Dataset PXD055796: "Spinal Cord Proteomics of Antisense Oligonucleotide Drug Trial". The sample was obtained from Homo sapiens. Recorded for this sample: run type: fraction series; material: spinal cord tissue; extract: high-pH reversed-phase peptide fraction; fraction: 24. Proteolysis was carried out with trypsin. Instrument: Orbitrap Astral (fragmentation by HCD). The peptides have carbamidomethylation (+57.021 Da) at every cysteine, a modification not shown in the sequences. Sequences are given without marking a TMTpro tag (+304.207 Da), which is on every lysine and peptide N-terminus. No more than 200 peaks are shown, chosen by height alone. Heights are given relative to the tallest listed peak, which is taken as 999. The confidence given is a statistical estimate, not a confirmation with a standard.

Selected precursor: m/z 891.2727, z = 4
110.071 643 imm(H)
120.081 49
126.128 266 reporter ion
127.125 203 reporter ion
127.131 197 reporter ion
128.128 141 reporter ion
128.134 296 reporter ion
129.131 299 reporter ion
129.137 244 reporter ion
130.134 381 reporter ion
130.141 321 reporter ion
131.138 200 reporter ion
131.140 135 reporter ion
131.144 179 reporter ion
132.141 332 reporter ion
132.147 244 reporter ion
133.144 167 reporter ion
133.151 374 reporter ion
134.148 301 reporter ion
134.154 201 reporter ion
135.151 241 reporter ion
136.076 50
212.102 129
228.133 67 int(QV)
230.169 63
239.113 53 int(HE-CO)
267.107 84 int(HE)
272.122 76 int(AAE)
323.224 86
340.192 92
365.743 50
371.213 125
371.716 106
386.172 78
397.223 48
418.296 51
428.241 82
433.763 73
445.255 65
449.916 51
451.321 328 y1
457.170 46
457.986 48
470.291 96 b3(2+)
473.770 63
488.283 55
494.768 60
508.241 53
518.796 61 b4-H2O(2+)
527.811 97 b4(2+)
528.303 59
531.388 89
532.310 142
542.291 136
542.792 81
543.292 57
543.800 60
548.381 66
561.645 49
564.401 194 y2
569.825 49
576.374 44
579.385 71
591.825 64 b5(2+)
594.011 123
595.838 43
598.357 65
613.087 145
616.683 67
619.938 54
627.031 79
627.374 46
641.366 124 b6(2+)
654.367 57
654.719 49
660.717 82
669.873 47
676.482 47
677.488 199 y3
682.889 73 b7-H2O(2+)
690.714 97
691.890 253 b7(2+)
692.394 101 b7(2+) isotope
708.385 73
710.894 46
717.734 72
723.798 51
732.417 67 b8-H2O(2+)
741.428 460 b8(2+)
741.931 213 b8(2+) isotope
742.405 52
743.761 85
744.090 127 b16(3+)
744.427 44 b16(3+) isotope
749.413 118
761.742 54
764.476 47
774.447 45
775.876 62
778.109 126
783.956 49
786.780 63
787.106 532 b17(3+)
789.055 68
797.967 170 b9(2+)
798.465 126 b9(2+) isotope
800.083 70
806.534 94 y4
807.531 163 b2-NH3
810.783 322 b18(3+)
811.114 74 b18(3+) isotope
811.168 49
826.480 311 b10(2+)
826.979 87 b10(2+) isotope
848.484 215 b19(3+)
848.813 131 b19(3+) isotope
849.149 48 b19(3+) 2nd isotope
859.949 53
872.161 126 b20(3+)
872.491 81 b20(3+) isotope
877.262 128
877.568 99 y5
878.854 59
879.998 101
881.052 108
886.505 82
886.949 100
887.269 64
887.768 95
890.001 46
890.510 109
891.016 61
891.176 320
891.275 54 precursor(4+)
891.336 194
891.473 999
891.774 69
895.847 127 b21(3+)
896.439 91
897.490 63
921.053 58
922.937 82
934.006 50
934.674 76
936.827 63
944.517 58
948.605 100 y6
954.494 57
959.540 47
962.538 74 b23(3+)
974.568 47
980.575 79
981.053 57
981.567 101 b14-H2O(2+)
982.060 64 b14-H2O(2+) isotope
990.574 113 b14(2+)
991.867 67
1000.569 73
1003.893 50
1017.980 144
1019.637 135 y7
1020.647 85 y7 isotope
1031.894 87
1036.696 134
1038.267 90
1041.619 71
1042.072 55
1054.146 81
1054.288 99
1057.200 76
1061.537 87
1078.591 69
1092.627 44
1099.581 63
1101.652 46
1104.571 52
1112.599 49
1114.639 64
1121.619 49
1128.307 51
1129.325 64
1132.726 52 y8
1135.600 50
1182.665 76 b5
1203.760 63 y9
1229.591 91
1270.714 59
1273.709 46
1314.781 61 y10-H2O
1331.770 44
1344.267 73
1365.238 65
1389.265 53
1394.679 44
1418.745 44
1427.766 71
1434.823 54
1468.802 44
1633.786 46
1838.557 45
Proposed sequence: SKDDQVTVIGAGVTLHEALAAAELLK
Certainty: 99%
Modifications: only the fixed ones; Formula: C140[13C]21H272N34[15N]6O48; Calculated monoisotopic mass: 3561.0599 Da; Mass error: +0.5 ppm; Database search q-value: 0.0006; Order not fixed by the main ion series: S1-D3, A11-T14, L15-H16